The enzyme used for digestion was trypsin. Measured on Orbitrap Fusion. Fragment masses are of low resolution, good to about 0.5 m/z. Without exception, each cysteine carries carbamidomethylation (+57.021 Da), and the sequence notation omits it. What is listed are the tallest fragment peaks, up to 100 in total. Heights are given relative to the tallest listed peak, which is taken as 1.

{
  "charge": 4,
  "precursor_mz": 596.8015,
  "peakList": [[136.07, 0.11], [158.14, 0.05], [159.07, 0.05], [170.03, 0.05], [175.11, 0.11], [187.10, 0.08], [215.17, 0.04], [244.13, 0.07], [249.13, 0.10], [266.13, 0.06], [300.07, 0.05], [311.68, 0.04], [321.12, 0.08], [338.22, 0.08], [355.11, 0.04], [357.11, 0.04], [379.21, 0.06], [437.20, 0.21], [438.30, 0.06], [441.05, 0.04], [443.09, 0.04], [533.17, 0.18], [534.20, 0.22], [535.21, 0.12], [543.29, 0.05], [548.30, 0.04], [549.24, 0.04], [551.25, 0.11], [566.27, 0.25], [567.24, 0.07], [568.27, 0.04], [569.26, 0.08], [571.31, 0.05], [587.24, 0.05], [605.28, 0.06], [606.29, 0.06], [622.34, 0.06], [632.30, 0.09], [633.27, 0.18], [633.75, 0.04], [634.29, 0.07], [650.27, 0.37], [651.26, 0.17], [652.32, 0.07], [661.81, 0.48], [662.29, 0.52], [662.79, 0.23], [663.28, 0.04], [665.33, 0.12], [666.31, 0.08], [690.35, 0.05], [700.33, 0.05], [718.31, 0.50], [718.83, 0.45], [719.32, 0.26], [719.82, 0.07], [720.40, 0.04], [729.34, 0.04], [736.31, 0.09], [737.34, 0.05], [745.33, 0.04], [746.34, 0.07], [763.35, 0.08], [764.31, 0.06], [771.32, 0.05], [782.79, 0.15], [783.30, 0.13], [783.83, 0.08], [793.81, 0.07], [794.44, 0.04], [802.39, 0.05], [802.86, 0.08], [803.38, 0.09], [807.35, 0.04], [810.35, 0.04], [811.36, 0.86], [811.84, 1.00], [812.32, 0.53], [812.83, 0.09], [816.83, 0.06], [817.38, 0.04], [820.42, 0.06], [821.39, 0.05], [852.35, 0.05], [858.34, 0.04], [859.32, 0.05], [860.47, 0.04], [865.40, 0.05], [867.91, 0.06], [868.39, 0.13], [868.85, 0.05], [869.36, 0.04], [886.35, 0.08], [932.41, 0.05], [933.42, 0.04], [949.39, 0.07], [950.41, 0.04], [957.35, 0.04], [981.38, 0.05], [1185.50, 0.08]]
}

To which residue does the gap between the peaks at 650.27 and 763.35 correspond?
The two peaks differ by 113.08; this matches leucine or isoleucine (L/I), residue mass 113.08.

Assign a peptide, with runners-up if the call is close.
QHLGDVLGELGERDEAVEVYR - almost certain

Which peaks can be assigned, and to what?
| m/z | ion |
|---|---|
| 136.07 | imm. Y |
| 175.11 | y1 |
| 249.13 | b2-NH3 |
| 266.13 | b2 |
| 321.12 | y2-NH3 |
| 338.22 | y2 |
| 379.21 | b3 |
| 437.20 | y3 |
| 438.30 | y3 isotope |
| 533.17 | b5-H2O |
| 534.20 | b5-NH3 |
| 548.30 | y4-H2O |
| 549.24 | y4-NH3 |
| 551.25 | b5 |
| 566.27 | y4 |
| 567.24 | y4 isotope |
| 632.30 | b6-H2O |
| 633.27 | y10++ or b6-NH3 |
| 650.27 | b6 |
| 651.26 | b6 isotope |
| 662.29 | y11++ |
| 665.33 | y5 |
| 718.31 | y12++ |
| 736.31 | y6 |
| 737.34 | y6 isotope |
| 745.33 | b7-H2O |
| 746.34 | b7-NH3 |
| 763.35 | b7 |
| 782.79 | y13++ |
| 802.86 | y14-NH3++ or y14-H2O++ |
| 803.38 | b8-NH3 |
| 811.84 | y14++ |
| 820.42 | b8 |
| 865.40 | y7 |
| 868.39 | y15++ |
| 932.41 | b9-NH3 |
| 949.39 | b9 |
| 950.41 | b9 isotope |

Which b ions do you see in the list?
b2, b3, b5, b6, b7, b8 and b9.

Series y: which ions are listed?
y1, y2, y3, y4, y5, y6, y7, y11, y12, y13, y14 and y15.

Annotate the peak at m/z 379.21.
m/z 379.21 represents b3, namely the first 3 residues (QHL), charge 1+.